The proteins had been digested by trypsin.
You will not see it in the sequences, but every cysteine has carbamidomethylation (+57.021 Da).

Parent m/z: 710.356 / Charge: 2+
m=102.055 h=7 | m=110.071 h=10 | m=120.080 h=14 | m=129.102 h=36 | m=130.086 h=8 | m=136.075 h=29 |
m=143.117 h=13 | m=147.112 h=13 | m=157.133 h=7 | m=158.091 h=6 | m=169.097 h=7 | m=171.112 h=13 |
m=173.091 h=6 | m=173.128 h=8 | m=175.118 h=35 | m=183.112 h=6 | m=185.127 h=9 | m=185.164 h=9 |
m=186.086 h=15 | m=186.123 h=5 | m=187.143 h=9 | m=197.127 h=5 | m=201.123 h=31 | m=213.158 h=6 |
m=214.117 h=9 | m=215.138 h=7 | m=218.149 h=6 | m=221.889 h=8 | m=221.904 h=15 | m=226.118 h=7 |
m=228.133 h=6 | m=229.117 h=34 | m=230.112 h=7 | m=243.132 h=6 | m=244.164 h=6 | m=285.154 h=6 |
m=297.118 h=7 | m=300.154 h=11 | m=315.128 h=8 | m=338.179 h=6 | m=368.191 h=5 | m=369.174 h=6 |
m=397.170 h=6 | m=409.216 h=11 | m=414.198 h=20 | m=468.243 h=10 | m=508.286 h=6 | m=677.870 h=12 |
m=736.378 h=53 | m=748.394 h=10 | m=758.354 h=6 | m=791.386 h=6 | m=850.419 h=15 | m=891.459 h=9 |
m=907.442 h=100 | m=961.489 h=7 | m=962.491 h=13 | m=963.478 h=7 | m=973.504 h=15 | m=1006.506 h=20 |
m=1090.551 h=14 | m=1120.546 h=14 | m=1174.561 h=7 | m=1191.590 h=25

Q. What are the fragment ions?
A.
m/z 175.118: y1 +R
m/z 338.179: y2 +Y
m/z 409.216: y3 +A
m/z 508.286: y4 +V
m/z 736.378: y6 +PM
m/z 850.419: y7 +N
m/z 907.442: y8 +G
m/z 1006.506: y9 +V
m/z 1120.546: y10 +N
m/z 1191.590: y11 +A
m/z 229.117: b2 +VE
m/z 300.154: b3 +A
m/z 414.198: b4 +N
m/z 158.091: y1-NH3
m/z 1174.561: y11-NH3
m/z 397.170: b4-NH3
m/z 201.123: a2
m/z 143.117: internal-VA-CO
m/z 171.112: internal-VA
m/z 186.086: internal-AN
m/z 186.123: internal-NV-CO
m/z 214.117: internal-NV
m/z 285.154: internal-ANV
m/z 297.118: internal-EAN-H2O
m/z 315.128: internal-EAN
m/z 368.191: internal-VGNP
m/z 102.055: E immonium
m/z 136.075: Y immonium

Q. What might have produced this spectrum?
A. VEANVGNPMVAYR
Confidence in the match: 0.99

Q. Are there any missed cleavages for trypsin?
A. No missed sites.